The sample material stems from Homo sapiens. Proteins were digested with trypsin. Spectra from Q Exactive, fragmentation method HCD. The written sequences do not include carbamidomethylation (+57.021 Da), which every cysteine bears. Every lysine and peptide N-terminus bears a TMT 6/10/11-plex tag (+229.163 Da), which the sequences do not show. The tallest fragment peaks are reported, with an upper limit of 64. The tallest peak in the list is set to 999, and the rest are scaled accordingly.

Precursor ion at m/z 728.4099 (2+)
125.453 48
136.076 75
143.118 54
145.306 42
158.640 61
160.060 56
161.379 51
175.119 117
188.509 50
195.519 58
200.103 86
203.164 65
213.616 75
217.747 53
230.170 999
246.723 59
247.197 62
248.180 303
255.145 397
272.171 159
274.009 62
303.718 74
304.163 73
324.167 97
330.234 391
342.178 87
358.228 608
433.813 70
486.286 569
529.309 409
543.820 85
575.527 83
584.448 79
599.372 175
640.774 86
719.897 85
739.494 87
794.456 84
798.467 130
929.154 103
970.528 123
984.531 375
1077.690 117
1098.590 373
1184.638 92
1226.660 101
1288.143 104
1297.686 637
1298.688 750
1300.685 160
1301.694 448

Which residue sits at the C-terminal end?
Arginine (R)

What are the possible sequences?
- QQLQAEGLSPR [99%]

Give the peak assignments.
175.12 y1, 200.10 internal QA, 230.17 whole tag, 255.15 y2-NH3, 272.17 y2, 330.23 a1, 342.18 y3-NH3, 358.23 b1, 486.29 b2, 529.31 y5, 599.37 b3, 719.90 precursor-NH3(2+), 798.47 b5, 970.53 y9, 984.53 b7, 1098.59 y10, 1184.64 b9

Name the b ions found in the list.
b1, b2, b3, b5, b7 and b9.

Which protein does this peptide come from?
Carbonyl reductase [NADPH] 1 (CBR1, P16152), residues 48 to 58 (other genes whose proteins hold it: 1).

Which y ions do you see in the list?
y1, y2, y5, y9 and y10.